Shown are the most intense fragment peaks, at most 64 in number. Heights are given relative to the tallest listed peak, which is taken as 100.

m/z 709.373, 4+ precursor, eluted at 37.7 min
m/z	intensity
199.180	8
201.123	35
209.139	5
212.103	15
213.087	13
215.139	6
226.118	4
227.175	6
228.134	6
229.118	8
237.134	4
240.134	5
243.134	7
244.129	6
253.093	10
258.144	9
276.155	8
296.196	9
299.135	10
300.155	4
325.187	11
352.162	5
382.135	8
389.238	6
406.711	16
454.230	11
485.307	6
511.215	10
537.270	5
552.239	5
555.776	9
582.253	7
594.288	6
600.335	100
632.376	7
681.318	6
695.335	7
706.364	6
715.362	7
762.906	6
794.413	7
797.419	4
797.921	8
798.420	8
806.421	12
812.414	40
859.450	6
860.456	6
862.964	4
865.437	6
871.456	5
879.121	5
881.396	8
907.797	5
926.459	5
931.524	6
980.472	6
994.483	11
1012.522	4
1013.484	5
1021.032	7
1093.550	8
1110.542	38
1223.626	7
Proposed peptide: LSLEDHVAEVFKDKLPSNPDPNLEK (0.99)
Calculated monoisotopic mass: 2833.4498 Da; Intensity explained: 83%; Cleavages seen: 17 of 24; Stretches of unproven order: L3-H6, K12-K14, P21-N22, E24-K25
Fragment assignments:
201.123  b2
209.139  internal HV-CO
212.103  internal NP
213.087  internal PD
215.139  internal LE-CO
228.134  internal NL
229.118  internal EV
237.134  internal HV
243.134  internal LE
244.129  internal KD
253.093  internal DH
258.144  y2-H2O
276.155  y2
296.196  b3-H2O
299.135  internal PSN
300.155  internal VAE
325.187  internal PNL
352.162  internal DHV
382.135  internal EDH
389.238  y3
406.711  y7++
454.230  internal PNLE
485.307  internal KDKL
511.215  internal PSNPD
537.270  internal PDPNL
555.776  y10++
600.335  y5
695.335  b6
715.362  y6
797.419  b14-H2O++
797.921  y14++
798.420  y14++ isotope
806.421  b14++
812.414  y7
862.964  b15++
865.437  b8
871.456  y15++
907.797  y24+++
926.459  y8
994.483  b9
1012.522  y18-NH3++
1013.484  y9
1021.032  y18++
1093.550  b10
1110.542  y10
1223.626  y11

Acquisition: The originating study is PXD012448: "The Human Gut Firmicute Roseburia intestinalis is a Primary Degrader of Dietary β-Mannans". The sample under study is from Roseburia intestinalis L1-82. Experimental condition: strain: L1-82; genome: PRJNA30005; medium: YCFA with 0.5% glucose; time: mid-exponential phase. Proteolytic enzyme: trypsin. Peptides were fragmented with HCD and the spectra were recorded on Q Exactive.